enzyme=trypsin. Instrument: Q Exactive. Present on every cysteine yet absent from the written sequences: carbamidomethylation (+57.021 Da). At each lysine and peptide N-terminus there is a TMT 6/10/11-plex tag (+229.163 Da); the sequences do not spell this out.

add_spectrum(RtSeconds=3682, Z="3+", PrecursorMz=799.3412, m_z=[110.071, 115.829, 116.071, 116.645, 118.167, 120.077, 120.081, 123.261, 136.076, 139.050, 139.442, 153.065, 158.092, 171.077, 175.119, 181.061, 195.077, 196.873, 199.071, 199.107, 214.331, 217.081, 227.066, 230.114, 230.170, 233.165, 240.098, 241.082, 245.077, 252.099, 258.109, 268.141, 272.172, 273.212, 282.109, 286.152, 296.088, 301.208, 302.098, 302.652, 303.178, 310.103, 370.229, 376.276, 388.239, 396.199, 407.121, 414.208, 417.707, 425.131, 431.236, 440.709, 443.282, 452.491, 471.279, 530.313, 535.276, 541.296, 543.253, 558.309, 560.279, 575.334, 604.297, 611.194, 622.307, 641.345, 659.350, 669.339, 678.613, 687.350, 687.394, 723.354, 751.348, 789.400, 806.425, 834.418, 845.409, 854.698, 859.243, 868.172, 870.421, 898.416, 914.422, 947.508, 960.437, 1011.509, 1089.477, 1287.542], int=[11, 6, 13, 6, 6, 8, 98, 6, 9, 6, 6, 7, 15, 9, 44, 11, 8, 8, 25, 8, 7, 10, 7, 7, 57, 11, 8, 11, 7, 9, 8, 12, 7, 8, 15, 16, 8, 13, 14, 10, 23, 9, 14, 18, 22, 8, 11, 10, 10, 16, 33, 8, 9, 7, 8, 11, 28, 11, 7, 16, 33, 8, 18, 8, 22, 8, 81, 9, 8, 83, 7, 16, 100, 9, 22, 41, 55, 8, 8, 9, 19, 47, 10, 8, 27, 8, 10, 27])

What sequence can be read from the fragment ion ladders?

Since the precursor at m/z 799.3412 has charge 3+, its neutral mass is 2395.002 Da.

Series: y; read from: C-terminus; start: water plus a proton (19.018):
y1 175.119: +156.101 = R
y2 303.178: +128.059 = Q
y3 431.236: +128.058 = Q
y4 560.279: +129.043 = E
y5 659.350: +99.071 = V
y7 845.409: +186.059 = possibly A + D, or E + G
y8 960.437: +115.028 = D
y9 1089.477: +129.040 = E
The gap from the last y ion to the whole peptide (MH+) is 1306.53, which corresponds to an open gap

Series: b; read from: N-terminus; start: a proton (1.007):
b1 301.208: +300.201 = A with the terminal +229.16
b2 388.239: +87.031 = S
b3 535.276: +147.037 = M(+15.99)
b4 622.307: +87.031 = S
b5 751.348: +129.041 = E
b6 898.416: +147.068 = F
b7 1011.509: +113.093 = L/I

Between the cleavages of b 1011.509 and y 1089.477, by the precursor mass: 296.03 = an open gap

Partial sequence: ASM(ox)SEFL<296.03>ED<186.059>VEQQR. Read L as L or I.

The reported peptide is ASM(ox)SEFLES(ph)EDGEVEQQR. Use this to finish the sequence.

296.03: ES(ph), 296.041 by calculation
186.059: GE, 186.064 by calculation
The peptide's calculated mass is 2395.009 Da.

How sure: 99%
Annotation:
175.119	y1
303.178	y2
431.236	y3
560.279	y4
659.350	y5
845.409	y7
960.437	y8
1089.477	y9
301.208	b1
388.239	b2
535.276	b3
622.307	b4
751.348	b5
898.416	b6
1011.509	b7
158.092	y1-NH3
286.152	y2-NH3
414.208	y3-NH3
543.253	y4-NH3
1287.542	y11-H3PO4
370.229	b2-H2O
471.279	b3-CH4SO
558.309	b4-CH4SO
604.297	b4-H2O
687.350	b5-CH4SO
834.418	b6-CH4SO
947.508	b7-CH4SO
273.212	a1
723.354	a5
870.421	a6
199.071	int SE-H2O
217.081	int SE
227.066	int ED-H2O
230.114	int EQ-CO
240.098	int EQ-H2O
245.077	int ED
258.109	int EQ
302.098	int EDG
120.081	imm(F)
230.170	cleaved tag